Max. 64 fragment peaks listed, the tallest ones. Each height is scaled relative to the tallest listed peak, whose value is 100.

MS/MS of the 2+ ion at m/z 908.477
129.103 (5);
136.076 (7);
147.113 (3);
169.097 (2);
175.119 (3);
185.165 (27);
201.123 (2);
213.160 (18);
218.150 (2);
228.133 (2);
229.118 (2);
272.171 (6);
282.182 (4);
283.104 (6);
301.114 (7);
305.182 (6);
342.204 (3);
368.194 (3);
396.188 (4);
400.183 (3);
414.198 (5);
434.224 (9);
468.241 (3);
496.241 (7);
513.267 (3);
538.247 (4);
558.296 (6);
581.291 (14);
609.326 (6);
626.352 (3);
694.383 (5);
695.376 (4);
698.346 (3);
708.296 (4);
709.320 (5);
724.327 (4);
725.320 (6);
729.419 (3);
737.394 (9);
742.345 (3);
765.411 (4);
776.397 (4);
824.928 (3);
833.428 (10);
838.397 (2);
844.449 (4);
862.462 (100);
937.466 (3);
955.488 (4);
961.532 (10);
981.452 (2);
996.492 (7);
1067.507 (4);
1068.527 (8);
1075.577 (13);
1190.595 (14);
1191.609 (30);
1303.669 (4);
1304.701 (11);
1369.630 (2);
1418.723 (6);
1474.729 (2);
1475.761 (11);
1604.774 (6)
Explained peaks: [(147.113, "y1 +K"), (218.150, "y2 +A"), (305.182, "y3 +S"), (434.224, "y4 +E"), (581.291, "y5 +F"), (694.383, "y6 +L"), (765.411, "y7 +A"), (862.462, "y8 +P"), (961.532, "y9 +V"), (1075.577, "y10 +N"), (1190.595, "y11 +D"), (1303.669, "y12 +L"), (1474.729, "y14 +GN"), (213.160, "b2 +LV"), (342.204, "b3 +E"), (513.267, "b5 +GN"), (626.352, "b6 +L"), (129.103, "y1-H2O"), (201.123, "y2-NH3"), (844.449, "y8-H2O"), (496.241, "b5-NH3"), (609.326, "b6-NH3"), (838.397, "b8-NH3"), (937.466, "b9-NH3"), (185.165, "a2"), (169.097, "internal PA"), (228.133, "internal NL"), (229.118, "internal VE"), (282.182, "internal PAL"), (283.104, "internal EGN-H2O"), (301.114, "internal EGN"), (400.183, "internal VEGN"), (414.198, "internal EGNL")]
Best candidate: LVEGNLDNVPALFESAK
Confidence: 99%
Alternatives: n/a
PTMs: none
Chemical formula: C81H130N20O27
Bond coverage: 14 of 16
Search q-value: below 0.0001
Protein match: NmrA-like domain-containing protein (SMACR_07756, A0A8S8ZQV8)
Position in protein: 68-84
Species: Sordaria macrospora
Order not shown by the fragments: L1-V2, G4-N5

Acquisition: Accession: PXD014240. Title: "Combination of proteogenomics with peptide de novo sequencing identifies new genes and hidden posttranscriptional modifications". The material is from Sordaria macrospora. Sample conditions: strain: R19027 (wild type); genotype: wild type; genome: PRJNA391581; material: mycelium; time: 7 days; medium: BMM liquid medium; method: trypsin digestion, pH 8. Protease for the digest: trypsin.